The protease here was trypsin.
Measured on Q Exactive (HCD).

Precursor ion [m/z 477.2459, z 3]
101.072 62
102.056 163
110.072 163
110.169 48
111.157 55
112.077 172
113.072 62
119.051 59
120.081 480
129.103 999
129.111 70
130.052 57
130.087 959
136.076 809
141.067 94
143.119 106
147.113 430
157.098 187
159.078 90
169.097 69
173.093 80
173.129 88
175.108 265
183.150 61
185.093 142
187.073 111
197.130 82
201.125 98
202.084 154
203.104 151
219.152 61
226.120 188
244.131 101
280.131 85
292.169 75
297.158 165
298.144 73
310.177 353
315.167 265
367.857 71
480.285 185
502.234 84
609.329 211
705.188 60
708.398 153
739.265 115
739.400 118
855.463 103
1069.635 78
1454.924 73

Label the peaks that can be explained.
y1 +K 147.113 | y2 +Y 310.177 | y4 +GL 480.285 | y5 +E 609.329 | y6 +V 708.398 | y7 +F 855.463 | b2 +TT 203.104 | y1-H2O 129.103 | y1-NH3 130.087 | y2-H2O 292.169 | b2-H2O 185.093 | a2 175.108 | int EG-CO 159.078 | int EG 187.073 | int DK 244.131 | E immonium 102.056 | F immonium 120.081 | Y immonium 136.076

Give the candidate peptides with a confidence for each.
TTEDKFVEGLYK
How sure: very strong, 99%
Next best: -